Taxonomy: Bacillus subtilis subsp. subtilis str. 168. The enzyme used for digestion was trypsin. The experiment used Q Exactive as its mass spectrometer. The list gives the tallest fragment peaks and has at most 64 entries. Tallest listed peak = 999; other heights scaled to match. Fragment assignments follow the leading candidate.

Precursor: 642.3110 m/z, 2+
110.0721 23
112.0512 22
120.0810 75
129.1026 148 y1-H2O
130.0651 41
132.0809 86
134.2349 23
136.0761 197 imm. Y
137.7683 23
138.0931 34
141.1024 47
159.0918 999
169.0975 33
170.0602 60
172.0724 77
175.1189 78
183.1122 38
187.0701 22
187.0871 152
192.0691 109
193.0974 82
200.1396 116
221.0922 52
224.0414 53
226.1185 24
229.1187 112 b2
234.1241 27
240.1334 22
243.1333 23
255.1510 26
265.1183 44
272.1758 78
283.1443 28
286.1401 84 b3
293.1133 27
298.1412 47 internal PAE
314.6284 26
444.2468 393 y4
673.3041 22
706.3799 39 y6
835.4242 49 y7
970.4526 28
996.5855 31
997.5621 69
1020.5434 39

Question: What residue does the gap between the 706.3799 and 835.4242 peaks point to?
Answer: gap=129.0443; residue=glutamate (E); residue mass=129.0426

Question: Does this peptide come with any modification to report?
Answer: No.

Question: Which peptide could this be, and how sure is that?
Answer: DLGYEYVPAEK
ID confidence: 99%

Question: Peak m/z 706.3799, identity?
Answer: Assignment for m/z 706.3799: y6, i.e. the last 6 residues (YVPAEK), charge 1+.

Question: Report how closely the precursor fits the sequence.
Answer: Referenced to the computed m/z of 642.3113, the error is -0.5 ppm.

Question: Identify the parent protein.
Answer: Alanine dehydrogenase (ald, Q08352), residues 357 to 367.